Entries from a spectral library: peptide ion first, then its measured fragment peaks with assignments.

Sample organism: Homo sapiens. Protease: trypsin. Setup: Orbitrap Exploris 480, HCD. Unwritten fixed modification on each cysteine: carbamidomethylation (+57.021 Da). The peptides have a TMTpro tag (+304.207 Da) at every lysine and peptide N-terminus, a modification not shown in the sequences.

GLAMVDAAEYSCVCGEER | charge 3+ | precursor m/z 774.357
110.071 | 32%
120.081 | 8%
136.062 | 8%
136.076 | 100% "imm Y"
152.057 | 13%
158.092 | 5% "y(1)-NH3+"
175.119 | 25% "y(1)+"
187.071 | 4% "int(DA)"
201.087 | 7% "int(AE)"
215.103 | 13% "int(VD)"
226.118 | 4%
230.170 | 24%
240.098 | 15%
241.082 | 7%
242.150 | 7%
245.077 | 6%
258.108 | 9% "int(DAA)"
265.118 | 8% "int(EY-CO)"
292.129 | 4%
293.113 | 42% "int(EY)"
304.161 | 30% "y(2)+"
305.214 | 15% "whole tag"
339.202 | 6%
346.143 | 6% "int(MVD)"
376.150 | 13%
388.288 | 6%
388.736 | 15%
403.161 | 6%
404.145 | 26%
404.225 | 5%
404.283 | 7%
420.241 | 4%
421.171 | 8%
434.257 | 7%
446.250 | 7%
451.320 | 41%
475.320 | 9% "b(2)+"
490.225 | 8% "y(4)+"
522.357 | 7%
533.188 | 9%
541.342 | 8%
546.357 | 50% "b(3)+"
547.368 | 6%
549.284 | 6%
550.388 | 10%
650.256 | 13% "y(5)+"
660.426 | 5%
661.383 | 4%
661.421 | 5%
677.397 | 54% "b(4)+"
703.359 | 8%
746.407 | 10%
749.325 | 7% "y(6)+"
756.456 | 5%
776.466 | 7% "b(5)+"
891.493 | 18% "b(6)+"
909.356 | 9% "y(7)+"
962.531 | 6% "b(7)+"
996.387 | 18% "y(8)+"
1159.451 | 11% "y(9)+"
1288.494 | 7% "y(10)+"
1390.733 | 13%
1391.739 | 25%
1393.765 | 10%
Conf.: 0.99

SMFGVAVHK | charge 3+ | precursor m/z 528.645
110.071 | 78% "imm H"
120.081 | 29% "imm F"
136.076 | 2%
143.118 | 4%
156.077 | 7%
156.166 | 2%
157.097 | 2% "int(GV)"
157.169 | 3%
166.061 | 4%
175.119 | 2%
209.140 | 3% "int(VH-CO)"
220.109 | 2%
222.157 | 2%
228.134 | 3% "int(GVA)"
230.170 | 16%
237.135 | 5% "int(VH)"
271.691 | 2%
278.182 | 2%
285.688 | 4%
294.191 | 3%
294.693 | 59% "y(2)++"
296.206 | 3%
297.201 | 3%
305.214 | 19% "whole tag"
308.172 | 3% "int(AVH)"
323.225 | 2%
335.681 | 3%
344.227 | 3% "y(3)++"
359.216 | 4%
364.192 | 7%
388.288 | 11%
392.247 | 16% "b(1)+"
413.726 | 2%
416.235 | 4%
431.252 | 3%
433.261 | 8%
441.271 | 2%
442.273 | 6%
450.317 | 5%
451.320 | 72% "y(1)+"
461.305 | 2%
495.291 | 5% "a(2)+"
505.276 | 3% "b(2)-H2O+"
523.287 | 36% "b(2)+"
555.357 | 3%
570.369 | 4% "y(2)-H2O+"
588.379 | 47% "y(2)+"
642.361 | 6% "a(3)+"
670.355 | 17% "b(3)+"
687.447 | 10% "y(3)+"
699.383 | 3% "a(4)+"
714.907 | 3%
726.375 | 4%
727.377 | 100% "b(4)+"
758.485 | 8% "y(4)+"
798.451 | 15% "a(5)+"
826.445 | 38% "b(5)+"
869.487 | 3% "a(6)+"
897.482 | 33% "b(6)+"
914.576 | 3% "y(6)+"
968.557 | 2% "a(7)+"
996.553 | 6% "b(7)+"
1273.693 | 3%
1275.685 | 3%
Conf.: 0.99

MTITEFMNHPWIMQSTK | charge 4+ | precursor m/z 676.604
110.071 | 96% "imm H"
116.071 | 5%
120.081 | 46% "imm F"
136.076 | 7%
149.074 | 6%
159.092 | 11% "imm W"
171.076 | 6%
175.119 | 8%
224.114 | 7% "int(NH-CO)"
230.170 | 34%
231.098 | 8% "int(TE)"
235.119 | 10% "int(HP)"
252.109 | 7% "int(NH)"
256.145 | 13% "int(PW-CO)"
260.107 | 6% "int(MQ)"
276.687 | 6% "y(2)++"
284.139 | 33% "int(PW)"
305.215 | 25% "whole tag"
323.225 | 6%
367.216 | 6%
388.288 | 14%
397.224 | 12% "int(PWI)"
418.299 | 11%
436.255 | 19% "b(1)+"
451.320 | 100% "y(1)+"
519.292 | 9% "b(2)-H2O+"
521.289 | 12%
537.303 | 47% "b(2)+"
552.368 | 32% "y(2)+"
562.352 | 20%
602.420 | 7%
603.379 | 18%
639.400 | 45% "y(3)+"
650.387 | 23% "b(3)+"
682.341 | 6%
683.343 | 10%
691.350 | 9%
691.851 | 14%
705.348 | 16% "b(9)++"
705.849 | 19% "b(9)++ 13C"
733.424 | 9% "b(4)-H2O+"
750.432 | 8% "y(4)-NH3+"
751.435 | 15% "b(4)+"
753.377 | 6%
754.378 | 11%
767.460 | 8% "y(4)+"
832.915 | 10%
833.418 | 19%
846.912 | 8% "b(11)++"
847.414 | 16% "b(11)++ 13C"
880.477 | 30% "b(5)+"
882.420 | 12%
883.422 | 18%
889.959 | 13%
903.957 | 8% "y(12)-NH3++"
909.428 | 13%
937.987 | 7%
1027.548 | 13% "b(6)+"
1050.453 | 9%
1158.590 | 11% "b(7)+"
1196.748 | 9%
1198.767 | 10%
1272.629 | 20% "b(8)+"
1273.633 | 21% "b(8)+ 13C"
Conf.: 0.99

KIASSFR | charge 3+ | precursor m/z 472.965
110.071 | 64%
112.050 | 22%
112.087 | 11% "imm R-NH3"
115.087 | 6%
116.071 | 11%
120.081 | 25% "imm F"
136.062 | 46%
136.076 | 11%
158.092 | 14% "y(1)-NH3+"
173.149 | 5%
175.119 | 54% "y(1)+"
207.113 | 4%
230.170 | 74%
250.661 | 7%
305.161 | 6% "y(2)-NH3+"
305.214 | 25% "whole tag"
312.049 | 8%
322.187 | 5% "y(2)+"
322.240 | 5%
323.225 | 6%
330.060 | 5%
350.236 | 31%
355.265 | 5%
369.262 | 10% "b(1)++"
376.252 | 7%
388.288 | 15%
398.264 | 8%
398.766 | 9%
404.282 | 6%
406.204 | 5%
418.299 | 5%
451.320 | 18%
461.323 | 5% "b(3)++"
482.282 | 4%
490.294 | 10%
504.838 | 6% "b(4)++"
507.273 | 5%
534.358 | 5%
539.348 | 5% "b(5)-H2O++"
547.340 | 4%
548.353 | 5% "b(5)++"
552.368 | 5%
567.288 | 11% "y(5)+"
582.397 | 5%
604.337 | 25%
606.344 | 5%
622.875 | 5%
630.382 | 15%
630.883 | 26%
631.385 | 49%
680.372 | 11% "y(6)+"
1014.579 | 5%
1031.596 | 6%
1032.600 | 11%
1085.608 | 8%
1088.629 | 10%
1089.621 | 19%
1102.631 | 42%
1104.633 | 33%
1106.646 | 100%
1108.645 | 54%
1130.628 | 9%
1132.631 | 8%
1134.638 | 15%
Conf.: 0.99

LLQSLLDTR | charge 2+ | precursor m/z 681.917
110.071 | 4%
112.087 | 3% "imm R-NH3"
116.071 | 2%
120.081 | 3%
136.076 | 2%
144.076 | 2%
158.092 | 6% "y(1)-NH3+"
159.091 | 2%
175.119 | 15% "y(1)+"
183.149 | 1%
198.087 | 2%
230.170 | 9%
232.140 | 4%
241.129 | 2%
242.150 | 2% "int(LQ)"
258.156 | 2% "y(2)-H2O+"
259.140 | 6% "y(2)-NH3+"
276.166 | 100% "y(2)+"
276.176 | 2%
280.166 | 2%
305.214 | 8% "whole tag"
311.171 | 2% "int(LQS-H2O)"
329.182 | 2% "int(LQS)"
364.735 | 2%
374.167 | 2% "y(3)-NH3+"
390.304 | 6% "a(1)+"
391.193 | 3% "y(3)+"
418.298 | 15% "b(1)+"
424.256 | 1%
451.320 | 4%
508.342 | 2%
531.382 | 8% "b(2)+"
596.373 | 1%
598.389 | 1%
617.360 | 2% "y(5)+"
635.368 | 2%
659.442 | 5% "b(3)+"
676.381 | 1%
704.395 | 3% "y(6)+"
718.434 | 2%
719.390 | 2%
728.461 | 4% "b(4)-H2O+"
746.477 | 7% "b(4)+"
748.453 | 2%
831.563 | 2% "a(5)+"
832.451 | 2% "y(7)+"
841.546 | 2% "b(5)-H2O+"
859.556 | 3% "b(5)+"
932.550 | 2%
945.535 | 6% "y(8)+"
972.642 | 2% "b(6)+"
1087.668 | 6% "b(7)+"
1115.643 | 1%
1133.666 | 3%
1188.682 | 3%
1189.687 | 4%
1190.687 | 7%
1205.700 | 16%
1206.705 | 20%
1207.709 | 35%
1208.710 | 36%
1235.704 | 2%
1236.706 | 2%
1237.707 | 2%
Conf.: 0.99